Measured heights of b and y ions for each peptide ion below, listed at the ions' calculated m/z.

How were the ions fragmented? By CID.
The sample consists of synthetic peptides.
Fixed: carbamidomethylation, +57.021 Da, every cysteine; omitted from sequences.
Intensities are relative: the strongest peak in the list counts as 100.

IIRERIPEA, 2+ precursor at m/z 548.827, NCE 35
219.098 | 4 (y2) / 227.175 | 40 (b2) / 316.150 | 49 (y3) / 334.714 | 68 (b5++) / 383.277 | 16 (b3)
391.256 | 14 (b6++) / 429.234 | 12 (y4) / 435.743 | 12 (y7++) / 439.782 | 20 (b7++) / 492.285 | 13 (y8++)
504.303 | 100 (b8++) / 512.319 | 43 (b4) / 585.336 | 39 (y5) / 668.420 | 15 (b5) / 714.378 | 28 (y6)
781.504 | 7 (b6) / 870.479 | 15 (y7) / 878.557 | 2 (b7)

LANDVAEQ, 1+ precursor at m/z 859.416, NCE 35
276.119 | 1 (y2) / 299.171 | 1 (b3) / 347.156 | 6 (y3) / 414.198 | 12 (b4) / 446.225 | 8 (y4)
513.267 | 58 (b5) / 561.251 | 6 (y5) / 584.304 | 52 (b6) / 675.294 | 17 (y6) / 713.346 | 100 (b7)

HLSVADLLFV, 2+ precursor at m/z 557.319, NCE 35
265.155 | 14 (y2) / 378.239 | 2 (y3) / 425.245 | 14 (b8++) / 491.323 | 3 (y4) / 498.779 | 100 (b9++)
508.288 | 4 (b5) / 736.399 | 4 (b7) / 849.483 | 36 (b8) / 996.551 | 3 (b9)

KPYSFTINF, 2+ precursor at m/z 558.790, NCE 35
166.086 | 16 (y1) / 226.155 | 5 (b2) / 238.629 | 2 (b4++) / 280.129 | 43 (y2) / 362.687 | 2 (b6++)
389.218 | 7 (b3) / 393.213 | 9 (y3) / 419.229 | 18 (b7++) / 476.250 | 69 (b4) / 494.261 | 9 (y4)
623.319 | 12 (b5) / 641.329 | 6 (y5) / 724.366 | 19 (b6) / 728.361 | 4 (y6) / 837.451 | 100 (b7)
891.425 | 4 (y7) / 951.493 | 60 (b8)

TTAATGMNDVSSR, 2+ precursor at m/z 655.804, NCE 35
203.103 | 4 (b2) / 262.151 | 6 (y2) / 274.140 | 7 (b3) / 345.177 | 11 (b4) / 349.183 | 30 (y3)
446.225 | 13 (b5) / 448.251 | 9 (y4) / 483.719 | 11 (y9++) / 503.246 | 7 (b6) / 519.238 | 6 (y10++)
554.756 | 41 (y11++) / 563.278 | 57 (y5) / 605.280 | 4 (y12++) / 634.286 | 9 (b7) / 677.321 | 33 (y6)
748.329 | 4 (b8) / 808.362 | 26 (y7) / 863.356 | 7 (b9) / 865.383 | 100 (y8) / 962.425 | 15 (b10)
966.431 | 70 (y9) / 1037.468 | 26 (y10) / 1049.457 | 4 (b11) / 1108.505 | 22 (y11)

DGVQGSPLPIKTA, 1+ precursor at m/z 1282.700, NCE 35
400.183 | 2 (b4) / 432.282 | 2 (y4) / 457.204 | 2 (b5) / 529.334 | 100 (y5) / 544.236 | 10 (b6)
641.289 | 4 (b7) / 642.419 | 8 (y6) / 739.471 | 62 (y7) / 754.373 | 30 (b8) / 826.503 | 20 (y8)
851.426 | 5 (b9) / 883.525 | 29 (y9) / 964.510 | 24 (b10) / 1011.583 | 10 (y10) / 1092.605 | 3 (b11)
1110.652 | 4 (y11) / 1167.673 | 49 (y12) / 1193.652 | 13 (b12)

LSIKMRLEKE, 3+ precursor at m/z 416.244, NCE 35
148.060 | 16 (y1) / 201.123 | 14 (b2) / 259.645 | 2 (y4++) / 276.155 | 6 (y2) / 287.175 | 2 (b5++)
337.695 | 4 (y5++) / 365.226 | 10 (b6++) / 403.215 | 23 (y6++) / 405.198 | 50 (y3) / 442.302 | 2 (b4)
467.263 | 38 (y7++) / 486.289 | 11 (b8++) / 518.282 | 4 (y4) / 523.805 | 85 (y8++) / 550.336 | 66 (b9++)
567.321 | 100 (y9++) / 573.343 | 6 (b5) / 674.383 | 2 (y5) / 729.444 | 1 (b6) / 805.424 | 4 (y6)
933.519 | 2 (y7)

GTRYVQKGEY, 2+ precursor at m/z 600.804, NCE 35
182.081 | 5 (y1) / 311.124 | 1 (y2) / 315.178 | 13 (b3) / 368.145 | 4 (y3) / 417.235 | 12 (b7++)
443.719 | 2 (y7++) / 445.746 | 25 (b8++) / 478.241 | 13 (b4) / 496.240 | 47 (y4) / 510.267 | 100 (b9++)
521.769 | 6 (y8++) / 572.293 | 5 (y9++) / 577.309 | 47 (b5) / 624.299 | 6 (y5) / 705.368 | 93 (b6)
723.367 | 8 (y6) / 833.463 | 68 (b7) / 886.430 | 5 (y7) / 890.484 | 17 (b8) / 1019.527 | 2 (b9)
1042.532 | 1 (y8)

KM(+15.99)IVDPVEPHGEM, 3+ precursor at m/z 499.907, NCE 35
150.058 | 1 (y1) / 279.101 | 2 (y2) / 285.621 | 4 (y5++) / 302.162 | 2 (b5++) / 336.122 | 1 (y3)
350.689 | 35 (b6++) / 389.222 | 2 (b3) / 400.223 | 76 (b7++) / 448.203 | 31 (y8++) / 464.744 | 27 (b8++)
473.181 | 6 (y4) / 488.290 | 15 (b4) / 555.250 | 1 (y10++) / 570.234 | 35 (y5) / 581.800 | 2 (b10++)
603.317 | 30 (b5) / 610.311 | 6 (b11++) / 611.792 | 2 (y11++) / 674.832 | 55 (b12++) / 685.310 | 3 (y12++)
699.277 | 100 (y6) / 700.370 | 71 (b6) / 798.345 | 3 (y7) / 799.438 | 12 (b7) / 895.398 | 1 (y8)
928.481 | 2 (b8)

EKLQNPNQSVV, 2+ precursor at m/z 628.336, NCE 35
217.155 | 2 (y2) / 258.145 | 4 (b2) / 304.187 | 2 (y3) / 355.695 | 1 (b6++) / 371.229 | 1 (b3)
412.717 | 2 (b7++) / 432.245 | 2 (y4) / 499.287 | 15 (b4) / 520.262 | 7 (b9++) / 546.288 | 9 (y5)
563.814 | 6 (y10++) / 569.796 | 100 (b10++) / 613.330 | 24 (b5) / 643.341 | 28 (y6) / 757.384 | 25 (y7)
824.426 | 1 (b7) / 885.442 | 3 (y8) / 952.485 | 5 (b8) / 998.527 | 9 (y9) / 1039.517 | 5 (b9)

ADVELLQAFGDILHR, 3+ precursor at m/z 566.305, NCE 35
187.071 | 5 (b2) / 286.140 | 6 (b3) / 355.701 | 1 (y6++) / 415.182 | 5 (b4) / 429.235 | 2 (y7++)
464.754 | 3 (y8++) / 528.266 | 16 (b5) / 538.346 | 3 (y4) / 585.325 | 22 (y10++) / 641.350 | 30 (b6)
706.388 | 100 (y12++) / 755.922 | 45 (y13++) / 813.436 | 12 (y14++)

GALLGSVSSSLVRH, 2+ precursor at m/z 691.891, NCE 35
242.150 | 16 (b3) / 312.178 | 24 (y2) / 355.234 | 7 (b4) / 393.217 | 5 (y7++) / 411.246 | 17 (y3)
412.255 | 6 (b5) / 499.287 | 5 (b6) / 514.778 | 21 (y10++) / 524.330 | 10 (y4) / 571.320 | 47 (y11++)
598.356 | 6 (b7) / 611.362 | 20 (y5) / 614.356 | 2 (b13++) / 627.862 | 20 (y12++) / 663.380 | 5 (y13++)
698.394 | 19 (y6) / 772.420 | 1 (b9) / 785.426 | 100 (y7) / 884.495 | 29 (y8) / 971.527 | 29 (y9)
972.536 | 10 (b11) / 1028.548 | 90 (y10) / 1071.604 | 4 (b12) / 1141.632 | 12 (y11) / 1227.706 | 49 (b13)

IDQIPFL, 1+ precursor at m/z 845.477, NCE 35
279.170 | 3 (y2) / 357.177 | 44 (b3) / 376.223 | 100 (y3) / 470.261 | 70 (b4) / 489.307 | 4 (y4)
567.314 | 6 (b5) / 617.366 | 6 (y5) / 714.382 | 64 (b6) / 732.393 | 7 (y6)